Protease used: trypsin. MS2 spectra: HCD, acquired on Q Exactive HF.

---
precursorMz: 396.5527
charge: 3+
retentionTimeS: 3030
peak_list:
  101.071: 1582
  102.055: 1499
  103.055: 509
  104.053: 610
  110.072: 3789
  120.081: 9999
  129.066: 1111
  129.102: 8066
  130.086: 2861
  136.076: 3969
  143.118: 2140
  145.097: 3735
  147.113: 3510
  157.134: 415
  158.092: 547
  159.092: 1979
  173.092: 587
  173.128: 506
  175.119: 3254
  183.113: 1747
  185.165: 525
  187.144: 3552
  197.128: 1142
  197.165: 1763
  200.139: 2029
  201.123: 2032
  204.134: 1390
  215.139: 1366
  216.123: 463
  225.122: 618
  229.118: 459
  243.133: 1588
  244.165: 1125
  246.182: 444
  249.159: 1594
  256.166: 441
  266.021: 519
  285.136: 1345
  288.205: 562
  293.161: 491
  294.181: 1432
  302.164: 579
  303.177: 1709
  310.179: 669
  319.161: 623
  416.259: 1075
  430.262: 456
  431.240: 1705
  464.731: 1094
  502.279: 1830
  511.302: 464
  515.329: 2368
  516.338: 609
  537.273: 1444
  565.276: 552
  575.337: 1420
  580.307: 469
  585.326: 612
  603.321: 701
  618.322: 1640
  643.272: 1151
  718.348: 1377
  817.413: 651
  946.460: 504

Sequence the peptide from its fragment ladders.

Taking the precursor at m/z 396.5527 with its charge of 3+, we get a neutral mass of 1186.636 Da.

The y ions, taken from the C-terminus, build up from water plus a proton (19.018):
y1 147.113: +128.095 = K
y2 294.181: +147.068 = F
y3 431.240: +137.059 = H
y4 502.279: +71.039 = A
y5 603.321: +101.042 = T
y6 718.348: +115.027 = D
y7 817.413: +99.065 = V
y8 946.460: +129.047 = E
Whole peptide (MH+) minus the last y ion: 241.18 = a gap consistent with K + L/I

Putting the steps together: <241.18>EVDTAHFK. This is not a full sequence.

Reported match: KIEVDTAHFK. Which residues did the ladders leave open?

241.18 Da is KI, whose residues add up to 241.179.
The peptide's calculated mass is 1186.635 Da.

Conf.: secure, 99%
Interpreted peaks: 147.11 y1, 294.18 y2, 431.24 y3, 216.12 y3^2+, 502.28 y4, 603.32 y5, 302.16 y5^2+, 718.35 y6, 817.41 y7, 946.46 y8, 585.33 b5, 293.16 b5^2+, 129.10 y1-H2O, 130.09 y1-NH3, 243.13 y4-NH3^2+, 464.73 y8-H2O^2+, 102.06 immonium E, 110.07 immonium H, 120.08 immonium F